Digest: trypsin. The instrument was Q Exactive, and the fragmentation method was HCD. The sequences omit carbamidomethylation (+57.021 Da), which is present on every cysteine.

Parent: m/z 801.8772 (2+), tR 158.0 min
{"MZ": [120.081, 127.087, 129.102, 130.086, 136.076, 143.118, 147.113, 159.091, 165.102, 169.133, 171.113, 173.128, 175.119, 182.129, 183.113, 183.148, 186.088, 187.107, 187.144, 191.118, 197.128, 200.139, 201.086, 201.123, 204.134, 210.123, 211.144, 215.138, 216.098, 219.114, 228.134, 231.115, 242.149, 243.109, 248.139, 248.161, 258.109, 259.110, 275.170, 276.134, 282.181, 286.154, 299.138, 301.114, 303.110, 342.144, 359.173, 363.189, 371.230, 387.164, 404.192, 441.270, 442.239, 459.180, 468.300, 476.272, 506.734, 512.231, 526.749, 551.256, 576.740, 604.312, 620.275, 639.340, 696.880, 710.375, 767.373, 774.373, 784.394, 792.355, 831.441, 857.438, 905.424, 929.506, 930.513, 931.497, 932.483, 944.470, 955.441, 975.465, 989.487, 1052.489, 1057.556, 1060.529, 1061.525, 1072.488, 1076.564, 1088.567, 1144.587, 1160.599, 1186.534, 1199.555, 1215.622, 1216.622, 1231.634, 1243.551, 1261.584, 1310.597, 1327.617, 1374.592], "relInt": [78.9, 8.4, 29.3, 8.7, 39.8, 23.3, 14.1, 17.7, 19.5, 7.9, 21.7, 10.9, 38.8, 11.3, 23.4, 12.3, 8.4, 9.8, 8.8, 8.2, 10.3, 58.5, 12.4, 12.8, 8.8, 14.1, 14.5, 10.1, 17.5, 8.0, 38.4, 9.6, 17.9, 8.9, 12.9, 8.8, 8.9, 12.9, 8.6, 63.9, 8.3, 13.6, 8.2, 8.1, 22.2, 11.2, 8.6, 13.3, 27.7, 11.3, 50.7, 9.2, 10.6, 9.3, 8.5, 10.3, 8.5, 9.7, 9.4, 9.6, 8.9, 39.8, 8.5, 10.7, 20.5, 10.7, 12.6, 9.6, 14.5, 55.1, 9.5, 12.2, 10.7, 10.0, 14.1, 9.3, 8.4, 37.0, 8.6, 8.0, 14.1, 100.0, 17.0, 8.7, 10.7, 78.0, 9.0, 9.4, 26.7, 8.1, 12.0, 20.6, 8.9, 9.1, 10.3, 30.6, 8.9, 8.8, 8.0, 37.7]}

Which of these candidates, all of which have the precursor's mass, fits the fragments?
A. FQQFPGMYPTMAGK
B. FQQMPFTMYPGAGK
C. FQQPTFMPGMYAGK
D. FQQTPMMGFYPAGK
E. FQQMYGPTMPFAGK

A, peptide FQQFPGMYPTMAGK. Number of matched b and y ions: 13 for A, 7 for B, 7 for C, 7 for D and 7 for E.

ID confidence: near certain
Assigned peaks:
147.113 y1 +K
204.134 y2 +G
275.170 y3 +A
604.312 y6 +PTM
767.373 y7 +Y
955.441 y9 +GM
1052.489 y10 +P
526.749 y10^2
1199.555 y11 +F
1327.617 y12 +Q
276.134 b2 +FQ
404.192 b3 +Q
551.256 b4 +F
129.102 y1-H2O
130.086 y1-NH3
187.107 y2-NH3
1310.597 y12-NH3
259.110 b2-NH3
387.164 b3-NH3
248.139 a2
120.081 immonium F
136.076 immonium Y